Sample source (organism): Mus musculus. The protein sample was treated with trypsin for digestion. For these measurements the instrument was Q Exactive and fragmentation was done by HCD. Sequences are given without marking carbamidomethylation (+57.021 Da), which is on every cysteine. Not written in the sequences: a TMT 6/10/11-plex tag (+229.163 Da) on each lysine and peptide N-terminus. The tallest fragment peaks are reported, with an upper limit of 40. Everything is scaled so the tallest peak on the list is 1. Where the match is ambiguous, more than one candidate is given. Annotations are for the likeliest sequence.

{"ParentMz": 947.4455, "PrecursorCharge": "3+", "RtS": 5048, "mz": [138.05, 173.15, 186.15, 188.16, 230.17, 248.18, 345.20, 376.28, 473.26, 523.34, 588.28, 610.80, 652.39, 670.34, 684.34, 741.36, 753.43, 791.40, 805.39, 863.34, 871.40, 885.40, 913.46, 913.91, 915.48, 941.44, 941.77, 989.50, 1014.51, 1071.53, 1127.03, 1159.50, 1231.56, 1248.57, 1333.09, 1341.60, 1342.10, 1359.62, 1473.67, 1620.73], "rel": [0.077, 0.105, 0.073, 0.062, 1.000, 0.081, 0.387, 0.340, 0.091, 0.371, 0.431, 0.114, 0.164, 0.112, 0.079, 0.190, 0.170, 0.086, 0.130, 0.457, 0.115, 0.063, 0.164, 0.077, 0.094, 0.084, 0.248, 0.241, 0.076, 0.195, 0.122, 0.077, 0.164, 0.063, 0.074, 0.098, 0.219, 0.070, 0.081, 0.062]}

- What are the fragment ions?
  230.17: tag ion | 345.20: b1 | 376.28: y1 | 473.26: b2 | 523.34: y2 | 588.28: b3 | 610.80: b6^2 | 652.39: y3 | 684.34: b7^2 | 741.36: b8^2 | 753.43: y4 | 805.39: b9^2 | 863.34: b5 | 885.40: b10^2 | 913.46: y5 | 913.91: b11^2 | 941.44: p-H2O^3 | 941.77: p-NH3^3 | 989.50: y12^2 | 1014.51: y6 | 1071.53: y7 | 1127.03: y14^2 | 1159.50: b15^2 | 1231.56: y8 | 1248.57: y16^2 | 1341.60: y9-H2O | 1359.62: y9 | 1473.67: y10 | 1620.73: y11

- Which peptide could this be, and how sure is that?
  DQDCDKFNQCGTCTEFK
Certainty: very strong

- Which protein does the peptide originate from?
  Cathepsin Z (Ctsz, Q9WUU7), residues 163 to 179.

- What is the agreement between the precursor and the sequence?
  Calc. m/z 947.4467, error -1.3 ppm.

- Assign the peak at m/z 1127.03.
  m/z 1127.03 corresponds to y14^2, i.e. the last 14 residues (CDKFNQCGTCTEFK), charge 2+.

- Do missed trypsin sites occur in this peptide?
  Cleavage was missed after K6, for a total of 1.